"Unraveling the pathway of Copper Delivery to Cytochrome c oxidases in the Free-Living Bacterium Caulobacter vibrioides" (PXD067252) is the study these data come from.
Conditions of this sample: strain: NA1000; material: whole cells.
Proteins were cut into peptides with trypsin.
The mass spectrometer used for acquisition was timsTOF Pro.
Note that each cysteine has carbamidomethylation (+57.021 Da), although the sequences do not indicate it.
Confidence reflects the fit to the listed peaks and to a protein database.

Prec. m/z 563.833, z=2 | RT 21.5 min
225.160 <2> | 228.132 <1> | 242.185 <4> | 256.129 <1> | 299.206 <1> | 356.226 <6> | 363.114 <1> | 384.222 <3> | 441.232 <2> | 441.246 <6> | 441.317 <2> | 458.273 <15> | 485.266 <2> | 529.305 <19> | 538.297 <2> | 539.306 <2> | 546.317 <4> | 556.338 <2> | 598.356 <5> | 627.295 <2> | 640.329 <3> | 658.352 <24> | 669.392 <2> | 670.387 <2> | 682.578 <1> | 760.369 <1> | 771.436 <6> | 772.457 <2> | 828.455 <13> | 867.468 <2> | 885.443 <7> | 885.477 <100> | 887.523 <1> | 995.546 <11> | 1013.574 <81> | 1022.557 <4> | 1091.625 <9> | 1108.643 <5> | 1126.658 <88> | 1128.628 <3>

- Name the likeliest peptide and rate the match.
  - LKGGLEAPVSR, probability 99%

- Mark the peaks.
  885.477  y9
1126.658  precursor
1013.574  y10
658.352  y6
529.305  y5
458.273  y4
828.455  y8
771.436  y7
441.246  y4-NH3
356.226  b4
598.356  b6
242.185  b2
669.392  b7
867.468  y9-H2O
225.160  b2-NH3
299.206  b3
228.132  internal-GGL

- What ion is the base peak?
  The signal at m/z 885.477 corresponds to y9, namely the last 9 residues (GGLEAPVSR), charge 1+.

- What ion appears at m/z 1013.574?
  m/z 1013.574 is assigned as y10, that is, the last 10 residues (KGGLEAPVSR), charge 1+.

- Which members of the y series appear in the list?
  y4, y5, y6, y7, y8, y9 and y10.

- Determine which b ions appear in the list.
  b2, b3, b4, b6 and b7.